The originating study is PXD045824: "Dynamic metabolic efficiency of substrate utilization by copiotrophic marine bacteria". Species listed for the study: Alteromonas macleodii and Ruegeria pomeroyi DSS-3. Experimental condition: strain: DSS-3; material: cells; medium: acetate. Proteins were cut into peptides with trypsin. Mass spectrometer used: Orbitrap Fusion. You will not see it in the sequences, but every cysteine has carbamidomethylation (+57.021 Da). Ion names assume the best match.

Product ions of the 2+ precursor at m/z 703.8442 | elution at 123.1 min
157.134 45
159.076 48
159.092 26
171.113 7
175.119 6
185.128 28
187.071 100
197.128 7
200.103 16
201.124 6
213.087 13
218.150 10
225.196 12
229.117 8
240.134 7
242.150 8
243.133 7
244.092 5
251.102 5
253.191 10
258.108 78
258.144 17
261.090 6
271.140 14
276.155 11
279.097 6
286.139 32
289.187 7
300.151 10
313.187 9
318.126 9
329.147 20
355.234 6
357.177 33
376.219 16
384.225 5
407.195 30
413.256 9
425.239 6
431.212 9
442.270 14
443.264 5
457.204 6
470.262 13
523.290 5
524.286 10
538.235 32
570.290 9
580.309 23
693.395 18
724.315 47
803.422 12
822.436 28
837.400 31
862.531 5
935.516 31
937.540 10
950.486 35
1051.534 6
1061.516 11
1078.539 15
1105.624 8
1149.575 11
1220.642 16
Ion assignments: 276.16: y2 +EK, 407.20: y3 +M, 538.24: y4 +M, 724.32: y5 +W, 837.40: y6 +I, 950.49: y7 +L, 1078.54: y8 +Q, 1149.58: y9 +A, 187.07: b2 +DA, 258.11: b3 +A, 329.15: b4 +A, 457.20: b5 +Q, 570.29: b6 +L, 258.14: y2-18, 1061.52: y8-17, 159.08: a2, 200.10: internal AQ, 242.15: internal QL, 261.09: internal ME, 271.14: internal AAQ, 313.19: internal AQL, 318.13: internal WM, 355.23: internal QLI, 384.23: internal AAQL, 413.26: internal LIW, 431.21: internal IWM, 159.09: immonium W
Peptide matches:
1) DAAAQLIWMMEK - almost certain
Precursor mass error: +0.3 ppm
Explained intensity: 56%
Residues whose order the peaks leave open: D1-A2, E11-K12